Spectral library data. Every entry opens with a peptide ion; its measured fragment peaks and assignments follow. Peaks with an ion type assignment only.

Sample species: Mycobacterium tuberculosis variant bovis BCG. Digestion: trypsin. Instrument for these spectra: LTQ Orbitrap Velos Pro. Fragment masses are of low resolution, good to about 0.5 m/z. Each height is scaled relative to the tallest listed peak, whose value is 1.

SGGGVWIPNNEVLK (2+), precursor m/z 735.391
330.3 <0.06> (a5)
340.2 <0.03> (b5-H2O)
358.2 <0.08> (b5)
526.4 <0.11> (b6-H2O)
544.3 <0.10> (b6)
545.3 <0.02> (b6+i)
629.3 <0.10> (a7)
639.4 <0.16> (b7-H2O)
657.4 <0.38> (b7)
658.4 <0.09> (b7+i)
716.5 <0.04> (y6)
813.5 <1.00> (y7)
814.5 <0.31> (y7+i)
926.6 <0.23> (y8)
927.6 <0.09> (y8+i)
1112.6 <0.34> (y9)
1113.6 <0.16> (y9+i)
Confidence: confident, 99%

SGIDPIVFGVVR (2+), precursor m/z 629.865
258.1 <0.07> (b3)
274.1 <0.04> (y2)
373.2 <0.36> (b4 or y3)
430.2 <0.17> (y4)
431.2 <0.02> (y4+i)
443.9 <0.17> (y8^2)
470.2 <0.03> (b5)
501.4 <0.20> (y9^2)
558.0 <0.04> (y10^2)
577.4 <0.33> (y5)
578.3 <0.05> (y5+i)
583.3 <0.10> (b6)
584.4 <0.02> (b6+i)
620.8 <0.05> (precursor-H2O^2)
664.4 <0.02> (b7-H2O)
676.4 <0.19> (y6)
677.5 <0.04> (y6+i)
682.4 <0.19> (b7)
683.3 <0.04> (b7+i)
789.5 <0.06> (y7)
790.6 <0.01> (y7+i)
829.4 <0.12> (b8)
830.5 <0.03> (b8+i)
886.5 <1.00> (y8)
887.5 <0.30> (y8+i)
985.5 <0.04> (b10)
986.5 <0.02> (b10+i)
1001.6 <0.36> (y9)
1002.6 <0.12> (y9+i)
1084.6 <0.03> (b11)
1085.6 <0.01> (b11+i)
Confidence: confident, 99%

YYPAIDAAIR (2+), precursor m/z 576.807
299.1 <0.32> (a2)
327.1 <0.21> (b2)
413.8 <1.00> (y8^2)
495.2 <0.03> (b4)
496.0 <0.01> (b4+i)
545.3 <0.09> (y5)
546.3 <0.02> (y5+i)
608.4 <0.04> (b5)
609.5 <0.02> (b5+i)
658.4 <0.06> (y6)
659.6 <0.02> (y6+i)
729.5 <0.03> (y7)
826.5 <0.82> (y8)
827.5 <0.19> (y8+i)
Confidence: confident, 99%

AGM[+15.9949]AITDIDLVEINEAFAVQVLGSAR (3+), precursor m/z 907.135
333.2 <0.09> (y3)
372.2 <0.09> (y4-H2O)
390.2 <0.47> (y4)
391.1 <0.06> (y4+i)
460.3 <0.07> (b5)
485.3 <0.04> (y5-H2O)
503.3 <0.07> (y5)
602.4 <0.11> (y6)
712.3 <0.05> (y7-H2O)
730.4 <0.27> (y7)
731.4 <0.12> (y7+i)
793.9 <0.11> (y15-NH3^2 or y15-H2O^2)
801.7 <0.18> (b15^2)
811.4 <0.05> (y8-H2O)
829.4 <0.15> (y8)
830.4 <0.06> (y8+i)
836.9 <0.07> (b16^2)
900.5 <0.07> (y9)
946.3 <0.19> (b18^2)
957.1 <0.11> (y18-H2O^2)
995.5 <0.13> (b19^2)
1017.5 <0.10> (b10)
1018.6 <0.05> (b10+i)
1029.6 <0.06> (y10-H2O)
1047.6 <0.13> (y10)
1048.7 <0.07> (y10+i)
1050.6 <0.04> (b20-H2O^2)
1059.7 <0.08> (b20^2)
1101.6 <0.06> (y11-NH3)
1102.7 <0.04> (y11-NH3+i)
1109.3 <1.00> (b21^2)
1116.5 <0.47> (b11)
1117.6 <0.17> (b11+i)
1118.6 <0.12> (y11)
1119.6 <0.07> (y11+i)
1121.7 <0.24> (y21-H2O^2)
1130.8 <0.21> (y21^2)
1165.5 <0.46> (b22^2)
1194.3 <0.42> (b23^2)
1237.9 <0.09> (b24^2)
1245.5 <0.11> (b12)
1358.7 <0.15> (b13)
1359.8 <0.05> (b13+i)
1672.9 <0.05> (b16)
1819.8 <0.06> (b17)
Confidence: confident, 99%

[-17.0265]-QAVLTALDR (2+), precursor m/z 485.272
175.1 <0.05> (y1)
254.2 <0.03> (a3)
282.1 <0.09> (b3)
290.1 <0.29> (y2)
367.2 <0.15> (a4)
395.2 <0.31> (b4)
396.1 <0.03> (b4+i)
403.3 <0.30> (y3)
404.1 <0.02> (y3+i)
456.2 <0.04> (y4-H2O)
474.3 <0.73> (y4)
475.4 <0.13> (y4+i)
476.4 <1.00> (precursor-H2O^2)
478.3 <0.06> (b5-H2O)
496.3 <0.25> (b5)
497.4 <0.04> (b5+i)
549.3 <0.22> (b6-H2O)
557.3 <0.02> (y5-H2O)
567.3 <0.15> (b6)
575.4 <0.64> (y5)
576.4 <0.07> (y5+i)
680.3 <0.28> (b7)
681.4 <0.05> (b7+i)
688.4 <0.11> (y6)
689.5 <0.02> (y6+i)
795.5 <0.05> (b8)
Confidence: confident, 99%

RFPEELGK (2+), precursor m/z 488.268
147.1 <0.07> (y1)
186.1 <0.14> (y2-H2O)
204.1 <0.26> (y2)
276.2 <0.05> (a2)
304.2 <0.07> (b2)
317.2 <0.48> (y3)
415.4 <0.11> (b7^2)
428.3 <0.09> (y4-H2O)
446.3 <0.21> (y4)
447.4 <0.07> (y4+i)
479.6 <0.49> (precursor-H2O^2)
502.3 <0.05> (a4)
530.3 <0.32> (b4)
531.2 <0.09> (b4+i)
631.3 <0.11> (a5)
642.3 <0.06> (b5-NH3)
659.3 <1.00> (b5)
660.4 <0.31> (b5+i)
672.4 <0.15> (y6)
673.4 <0.05> (y6+i)
772.4 <0.76> (b6)
773.4 <0.31> (b6+i)
819.4 <0.10> (y7)
829.5 <0.60> (b7)
830.5 <0.22> (b7+i)
Confidence: confident, 99%